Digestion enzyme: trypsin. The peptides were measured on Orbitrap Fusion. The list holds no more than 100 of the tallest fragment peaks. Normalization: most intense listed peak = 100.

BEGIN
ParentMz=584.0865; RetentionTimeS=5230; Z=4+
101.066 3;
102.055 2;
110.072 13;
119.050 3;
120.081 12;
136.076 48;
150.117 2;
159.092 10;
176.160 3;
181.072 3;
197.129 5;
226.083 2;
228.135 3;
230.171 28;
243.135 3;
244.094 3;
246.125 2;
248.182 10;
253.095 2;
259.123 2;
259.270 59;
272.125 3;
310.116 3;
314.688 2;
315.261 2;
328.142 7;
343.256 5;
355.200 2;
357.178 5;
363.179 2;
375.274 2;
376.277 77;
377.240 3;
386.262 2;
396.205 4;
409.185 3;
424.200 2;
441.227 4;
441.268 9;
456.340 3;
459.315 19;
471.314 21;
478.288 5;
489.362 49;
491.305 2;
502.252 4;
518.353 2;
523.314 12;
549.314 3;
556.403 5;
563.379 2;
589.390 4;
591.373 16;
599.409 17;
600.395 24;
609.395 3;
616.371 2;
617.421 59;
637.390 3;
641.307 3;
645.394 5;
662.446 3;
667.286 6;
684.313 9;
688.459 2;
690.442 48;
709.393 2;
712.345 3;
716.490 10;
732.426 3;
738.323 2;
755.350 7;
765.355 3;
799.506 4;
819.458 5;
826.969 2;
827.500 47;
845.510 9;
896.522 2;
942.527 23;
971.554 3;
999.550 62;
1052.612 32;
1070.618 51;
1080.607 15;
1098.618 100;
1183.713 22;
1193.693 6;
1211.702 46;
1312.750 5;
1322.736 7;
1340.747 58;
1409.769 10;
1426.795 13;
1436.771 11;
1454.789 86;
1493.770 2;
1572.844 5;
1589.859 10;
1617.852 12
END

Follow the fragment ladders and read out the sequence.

Precursor neutral mass is 2332.317 Da (m/z 584.0865, charge state 4+).

The y series goes from the C-terminus, and its starting value is water plus a proton (19.018):
y1 376.277: +357.259 = K(+229.16)
y2 489.362: +113.085 = L/I
y3 617.421: +128.059 = Q
y4 716.490: +99.069 = V
The last y ion falls 1616.83 short of MH+, which corresponds to an unread stretch

b series from the N-terminal end, starting value H+ (1.007):
b1 377.240: +376.233 = F with the terminal +229.16
b2 478.288: +101.048 = T
b3 591.373: +113.085 = L/I
b4 690.442: +99.069 = V
b5 827.500: +137.058 = H
b6 942.527: +115.027 = a mass that would fit D
b7 999.550: +57.023 = G
b8 1098.618: +99.068 = V
b9 1211.702: +113.084 = L/I
b10 1340.747: +129.045 = E
b11 1454.789: +114.042 = N
b12 1617.852: +163.063 = Y

Reading, N- to C-terminus: (tmt)-FTLVH<gap 115.027>GVLENYVQLK(tmt) (unresolved stretches are given as masses). Each L may be isoleucine.

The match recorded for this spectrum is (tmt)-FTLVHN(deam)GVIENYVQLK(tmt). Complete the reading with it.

N(deam) weighs 115.027, for the gap of 115.027.
Peptide mass: 2332.320 Da (calculated).

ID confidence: 0.99
Peak labels: 376.277 y1, 489.362 y2, 617.421 y3, 716.490 y4, 377.240 b1, 478.288 b2, 591.373 b3, 690.442 b4, 827.500 b5, 942.527 b6, 999.550 b7, 1098.618 b8, 1211.702 b9, 1340.747 b10, 1454.789 b11, 1617.852 b12, 599.409 y3-H2O, 600.395 y3-NH3, 1080.607 b8-H2O, 1193.693 b9-H2O, 1322.736 b10-H2O, 1436.771 b11-H2O, 563.379 a3, 662.446 a4, 799.506 a5, 971.554 a7, 1070.618 a8, 1183.713 a9, 1312.750 a10, 1426.795 a11, 1589.859 a12, 226.083 int(EN-H2O), 228.135 int(VQ), 243.135 int(IE), 244.094 int(EN), 253.095 int(HN(deam)), 272.125 int(N(deam)GV), 310.116 int(HN(deam)G), 357.178 int(IEN), 409.185 int(VHN(deam)G), 102.055 E immonium, 110.072 H immonium, 120.081 F immonium, 136.076 Y immonium, 230.171 tag ion